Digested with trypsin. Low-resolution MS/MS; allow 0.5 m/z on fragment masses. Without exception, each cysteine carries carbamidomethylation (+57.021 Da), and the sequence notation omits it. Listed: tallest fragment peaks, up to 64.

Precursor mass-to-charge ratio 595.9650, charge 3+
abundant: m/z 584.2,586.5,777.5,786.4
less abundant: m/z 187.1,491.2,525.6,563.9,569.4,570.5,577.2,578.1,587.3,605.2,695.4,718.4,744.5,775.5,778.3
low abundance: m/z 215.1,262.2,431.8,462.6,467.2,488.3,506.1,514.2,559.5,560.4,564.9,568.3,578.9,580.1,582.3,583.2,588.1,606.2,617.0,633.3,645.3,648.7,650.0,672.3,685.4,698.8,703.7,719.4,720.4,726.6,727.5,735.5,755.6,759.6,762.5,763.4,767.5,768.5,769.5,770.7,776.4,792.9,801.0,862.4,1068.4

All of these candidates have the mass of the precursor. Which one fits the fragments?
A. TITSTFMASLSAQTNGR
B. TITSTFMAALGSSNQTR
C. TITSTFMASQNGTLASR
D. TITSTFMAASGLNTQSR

Choice D (TITSTFMAASGLNTQSR). The counts of b and y ions that match are 5 for A, 8 for B, 8 for C and 13 for D.

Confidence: very strong
Fragment matches:
y2 262.2
y4 491.2
y5 605.2
y6 718.4
y7 775.5
y8 862.4
y8 2+ 431.8
y9 2+ 467.2
y11 2+ 568.3
y15 2+ 786.4
b2 215.1
b9 2+ 462.6
b11 1068.4
b13 2+ 648.7
b14 2+ 698.8
y15-H2O 2+ 777.5
b12-H2O 2+ 582.3
a2 187.1
y5 isotope 606.2